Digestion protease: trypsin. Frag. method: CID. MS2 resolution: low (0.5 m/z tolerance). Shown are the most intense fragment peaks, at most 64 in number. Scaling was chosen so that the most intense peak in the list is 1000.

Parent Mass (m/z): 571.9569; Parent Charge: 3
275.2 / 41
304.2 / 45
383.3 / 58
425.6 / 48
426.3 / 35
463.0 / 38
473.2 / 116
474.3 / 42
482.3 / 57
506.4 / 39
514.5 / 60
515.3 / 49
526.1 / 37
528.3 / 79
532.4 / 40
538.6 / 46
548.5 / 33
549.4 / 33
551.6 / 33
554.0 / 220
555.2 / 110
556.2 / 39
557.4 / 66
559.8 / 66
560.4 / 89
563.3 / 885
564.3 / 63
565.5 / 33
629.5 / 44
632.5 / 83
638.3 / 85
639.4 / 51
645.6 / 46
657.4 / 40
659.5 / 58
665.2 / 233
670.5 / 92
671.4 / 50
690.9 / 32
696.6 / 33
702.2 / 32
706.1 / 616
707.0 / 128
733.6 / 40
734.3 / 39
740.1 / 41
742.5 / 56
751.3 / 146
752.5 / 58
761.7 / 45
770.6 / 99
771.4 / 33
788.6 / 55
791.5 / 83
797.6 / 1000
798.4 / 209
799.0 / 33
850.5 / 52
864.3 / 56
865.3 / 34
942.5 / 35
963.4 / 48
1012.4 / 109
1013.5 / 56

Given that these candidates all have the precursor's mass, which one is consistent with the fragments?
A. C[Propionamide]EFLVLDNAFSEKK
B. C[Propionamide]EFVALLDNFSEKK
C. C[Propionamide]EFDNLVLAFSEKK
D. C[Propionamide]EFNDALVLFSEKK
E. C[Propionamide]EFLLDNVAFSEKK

D, sequence C[Propionamide]EFNDALVLFSEKK. How many b and y ions does each candidate match? 8 for A, 8 for B, 6 for C, 13 for D and 7 for E.

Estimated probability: 90%
Peak labels: 275.2 y(2), 638.3 y(5), 850.5 y(7), 632.5 y(11)^2, 706.1 y(12)^2, 770.6 y(13)^2, 304.2 b(2), 864.3 b(7), 963.4 b(8), 751.3 y(6) or b(6), 865.3 b(7) 13C